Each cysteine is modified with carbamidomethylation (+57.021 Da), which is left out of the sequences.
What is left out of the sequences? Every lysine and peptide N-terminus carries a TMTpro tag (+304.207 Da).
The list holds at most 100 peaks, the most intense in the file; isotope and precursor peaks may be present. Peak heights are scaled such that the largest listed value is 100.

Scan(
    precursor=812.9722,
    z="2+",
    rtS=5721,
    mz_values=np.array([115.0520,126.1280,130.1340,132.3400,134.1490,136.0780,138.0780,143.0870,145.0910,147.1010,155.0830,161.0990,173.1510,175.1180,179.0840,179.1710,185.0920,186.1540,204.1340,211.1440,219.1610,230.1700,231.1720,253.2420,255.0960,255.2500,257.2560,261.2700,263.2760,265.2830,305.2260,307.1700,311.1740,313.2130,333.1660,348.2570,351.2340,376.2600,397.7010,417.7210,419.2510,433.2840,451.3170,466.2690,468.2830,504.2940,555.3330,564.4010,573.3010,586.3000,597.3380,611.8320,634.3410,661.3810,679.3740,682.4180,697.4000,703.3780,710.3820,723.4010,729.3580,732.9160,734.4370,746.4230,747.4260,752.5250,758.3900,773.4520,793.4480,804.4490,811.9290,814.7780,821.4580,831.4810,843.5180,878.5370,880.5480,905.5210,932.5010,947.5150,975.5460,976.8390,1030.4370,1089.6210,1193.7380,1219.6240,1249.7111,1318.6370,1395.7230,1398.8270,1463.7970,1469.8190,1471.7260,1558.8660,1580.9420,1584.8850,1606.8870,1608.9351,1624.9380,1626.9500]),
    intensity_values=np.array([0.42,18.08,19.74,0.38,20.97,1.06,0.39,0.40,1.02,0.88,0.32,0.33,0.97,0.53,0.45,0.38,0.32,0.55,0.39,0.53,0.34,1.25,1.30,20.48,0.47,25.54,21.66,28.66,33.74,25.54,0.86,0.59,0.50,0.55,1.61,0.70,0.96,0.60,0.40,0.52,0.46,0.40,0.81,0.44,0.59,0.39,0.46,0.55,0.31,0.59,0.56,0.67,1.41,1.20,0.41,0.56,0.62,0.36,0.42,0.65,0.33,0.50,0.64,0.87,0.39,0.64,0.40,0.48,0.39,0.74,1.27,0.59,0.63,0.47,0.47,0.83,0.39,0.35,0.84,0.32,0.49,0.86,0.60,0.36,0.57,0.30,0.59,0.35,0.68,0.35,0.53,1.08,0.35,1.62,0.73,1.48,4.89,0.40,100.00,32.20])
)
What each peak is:
y1	451.3170
y2	564.4010
y5	878.5370
y8	1249.7111
b3	634.3410
b5	804.4490
b6	932.5010
a1	348.2570
parent	1624.9380
reporter ion	126.1280
reporter ion	130.1340
reporter ion	134.1490
Matches:
  AEELGQELK 60%

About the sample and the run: Organism of origin: Cricetulus griseus. Peptides were produced with trypsin as the protease. Acquisition was done on timsTOF Pro.